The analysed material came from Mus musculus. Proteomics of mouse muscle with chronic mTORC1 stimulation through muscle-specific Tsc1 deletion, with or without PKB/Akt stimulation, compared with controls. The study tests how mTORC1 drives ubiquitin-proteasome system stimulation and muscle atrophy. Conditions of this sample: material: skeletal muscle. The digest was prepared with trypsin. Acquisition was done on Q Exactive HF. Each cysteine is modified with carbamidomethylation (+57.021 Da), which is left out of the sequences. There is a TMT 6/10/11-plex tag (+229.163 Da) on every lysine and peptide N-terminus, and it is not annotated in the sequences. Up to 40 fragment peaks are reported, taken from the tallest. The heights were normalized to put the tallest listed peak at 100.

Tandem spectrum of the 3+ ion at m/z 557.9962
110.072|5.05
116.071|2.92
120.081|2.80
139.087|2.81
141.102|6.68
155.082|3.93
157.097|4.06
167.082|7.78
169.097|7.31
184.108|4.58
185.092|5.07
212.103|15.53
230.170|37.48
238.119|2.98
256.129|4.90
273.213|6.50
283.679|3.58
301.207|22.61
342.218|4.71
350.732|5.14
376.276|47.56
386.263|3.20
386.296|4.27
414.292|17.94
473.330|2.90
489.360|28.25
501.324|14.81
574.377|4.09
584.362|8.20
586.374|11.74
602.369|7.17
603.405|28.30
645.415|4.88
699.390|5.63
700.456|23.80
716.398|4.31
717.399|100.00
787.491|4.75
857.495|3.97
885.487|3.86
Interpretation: ALSTDPASPNLK
How sure: 0.99
Modifications: only the fixed ones
Formula: C68[13C]8H128N16[15N]2O23
Calculated mass: 1670.9609 Da
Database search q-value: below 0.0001
Protein: Talin-1 (Tln1, P26039)
Residues: 1321-1332
Organism: Mus musculus
Observed mass: 1670.967 Da
Residues whose order the peaks leave open: P6-A7
Explained peaks: 141.102 -> internal PA-28, 157.097 -> internal SP-28, 167.082 -> internal SP-18, 169.097 -> internal PA, 184.108 -> internal PN-28, 185.092 -> internal SP, 212.103 -> internal PN, 230.170 -> cleaved tag, 238.119 -> internal PAS-18, 256.129 -> internal PAS, 273.213 -> a1, 301.207 -> b1, 342.218 -> y4-17(2+), 350.732 -> y4(2+), 376.276 -> y1, 386.296 -> a2, 414.292 -> b2, 473.330 -> a3, 489.360 -> y2, 501.324 -> b3, 574.377 -> a4, 584.362 -> b4-18, 586.374 -> y3-17, 602.369 -> b4, 603.405 -> y3, 699.390 -> b5-18, 700.456 -> y4, 717.399 -> b5, 787.491 -> y5, 857.495 -> a7, 885.487 -> b7